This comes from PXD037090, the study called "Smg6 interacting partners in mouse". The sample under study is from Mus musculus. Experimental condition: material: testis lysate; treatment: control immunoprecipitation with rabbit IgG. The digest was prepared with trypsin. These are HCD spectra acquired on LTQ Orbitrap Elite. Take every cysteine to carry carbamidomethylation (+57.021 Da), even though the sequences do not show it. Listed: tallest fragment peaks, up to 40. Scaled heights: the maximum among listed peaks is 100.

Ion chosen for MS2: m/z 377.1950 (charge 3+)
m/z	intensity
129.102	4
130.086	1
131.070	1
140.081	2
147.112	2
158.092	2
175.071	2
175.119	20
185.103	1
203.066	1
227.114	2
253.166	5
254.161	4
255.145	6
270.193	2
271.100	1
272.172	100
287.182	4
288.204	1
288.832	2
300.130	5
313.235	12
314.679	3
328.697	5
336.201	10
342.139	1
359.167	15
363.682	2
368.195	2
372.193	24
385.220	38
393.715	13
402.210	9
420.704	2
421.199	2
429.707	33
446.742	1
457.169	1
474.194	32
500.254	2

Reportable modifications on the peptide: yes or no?
Nope.

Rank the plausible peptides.
DSRDIRDPR [0.99]

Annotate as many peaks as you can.
y_1 at 175.119, y_2 at 272.172, y_5(2+) at 328.697, b_2 at 203.066, b_3 at 359.167, b_4 at 474.194, b_6(2+) at 372.193, b_7(2+) at 429.707, y_1-NH3 at 158.092, y_2-H2O at 254.161, y_2-NH3 at 255.145, b_3-NH3 at 342.139, b_4-NH3 at 457.169, b_6-NH3(2+) at 363.682, b_7-H2O(2+) at 420.704, a_2 at 175.071, int IR at 270.193, int RDI at 385.220